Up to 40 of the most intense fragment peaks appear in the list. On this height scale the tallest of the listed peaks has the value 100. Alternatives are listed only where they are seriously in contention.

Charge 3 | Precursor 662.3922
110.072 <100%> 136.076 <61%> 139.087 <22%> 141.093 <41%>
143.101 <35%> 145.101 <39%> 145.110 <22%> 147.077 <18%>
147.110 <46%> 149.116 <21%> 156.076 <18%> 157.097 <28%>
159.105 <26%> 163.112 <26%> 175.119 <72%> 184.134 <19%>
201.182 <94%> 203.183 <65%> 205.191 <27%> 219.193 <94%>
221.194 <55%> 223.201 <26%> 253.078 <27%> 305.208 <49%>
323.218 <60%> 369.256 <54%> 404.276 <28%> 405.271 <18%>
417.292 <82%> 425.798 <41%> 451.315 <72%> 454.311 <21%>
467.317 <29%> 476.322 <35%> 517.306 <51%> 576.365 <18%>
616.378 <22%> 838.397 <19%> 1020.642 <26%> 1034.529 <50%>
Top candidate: [+304.2054]-K[+304.2054]LTPVFTVSGGDR, 70%; other, 30%
Precursor neutral mass: 1984.155 Da
Fragment annotation:
- 417.292: b2-NH3 2+
- 175.119: y1
- 369.256: b1 2+
- 1034.529: y10
- 305.208: whole tag
- 425.798: b2 2+
- 476.322: b3 2+
- 467.317: b3-H2O 2+
- 838.397: y8

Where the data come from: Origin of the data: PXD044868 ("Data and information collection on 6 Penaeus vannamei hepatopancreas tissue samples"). The sample derives from Penaeus vannamei. Recorded for this sample: material: hepatopancreas; treatment: white spot syndrome virus infection; time: 12 h post infection. Proteins were proteolysed with trypsin. The data come from Q Exactive HF.